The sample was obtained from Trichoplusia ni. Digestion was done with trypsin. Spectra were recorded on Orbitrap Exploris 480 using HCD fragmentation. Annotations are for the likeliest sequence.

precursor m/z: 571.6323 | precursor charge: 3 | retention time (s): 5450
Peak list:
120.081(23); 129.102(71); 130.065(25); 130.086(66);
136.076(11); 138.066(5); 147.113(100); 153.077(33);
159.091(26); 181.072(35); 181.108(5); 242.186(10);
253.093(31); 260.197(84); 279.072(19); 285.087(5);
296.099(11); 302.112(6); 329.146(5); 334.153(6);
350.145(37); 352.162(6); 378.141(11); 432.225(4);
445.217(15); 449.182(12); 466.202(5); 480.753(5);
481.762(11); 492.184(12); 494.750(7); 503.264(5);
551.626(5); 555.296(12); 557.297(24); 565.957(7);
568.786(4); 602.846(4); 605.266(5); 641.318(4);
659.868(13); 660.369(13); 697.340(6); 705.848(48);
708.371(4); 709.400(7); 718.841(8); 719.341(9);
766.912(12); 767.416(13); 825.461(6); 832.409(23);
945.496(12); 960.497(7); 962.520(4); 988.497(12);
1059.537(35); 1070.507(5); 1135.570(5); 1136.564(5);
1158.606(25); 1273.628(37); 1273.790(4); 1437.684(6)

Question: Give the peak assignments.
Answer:
147.113 → y1 +K
260.197 → y2 +I
708.371 → y5 +FWD
602.846 → y10++
659.868 → y11++ +N
709.400 → y12++ +V
766.912 → y13++ +D
181.072 → b1 +[Carbamyl]-H
296.099 → b2 +D
503.264 → b9++
129.102 → y1-H2O
130.086 → y1-NH3
242.186 → y2-H2O
492.184 → b4-NH3
605.266 → b5-NH3
445.217 → b8-NH3++
988.497 → b9-NH3
494.750 → b9-NH3++
1135.570 → b10-NH3
718.841 → b12-NH3++
153.077 → a1
565.957 → prec-NH3+++
302.112 → internal-WD
329.146 → internal-DVN
334.153 → internal-FW
449.182 → internal-FWD
120.081 → imm. F
159.091 → imm. W
660.369 → y11++ isotope
719.341 → b12-NH3++ isotope
767.416 → y13++ isotope
1136.564 → b10-NH3 isotope

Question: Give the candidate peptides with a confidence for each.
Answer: [Carbamyl]-HDVNLGRAVFWDIK
Reliability: 0.90

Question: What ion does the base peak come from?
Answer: m/z 147.113 = y1; the last residue (K), charge 1+.

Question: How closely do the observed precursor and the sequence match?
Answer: Using the theoretical m/z of 571.6338, one obtains an error of -2.5 ppm.

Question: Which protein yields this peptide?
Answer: Pre-mRNA-processing-splicing factor 8 (LOC113502029, A0A7E5WFK0), residues 1172 to 1185.

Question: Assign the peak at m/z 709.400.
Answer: That's y12++ at m/z 709.400, in other words the last 12 residues (VNLGRAVFWDIK), charge 2+.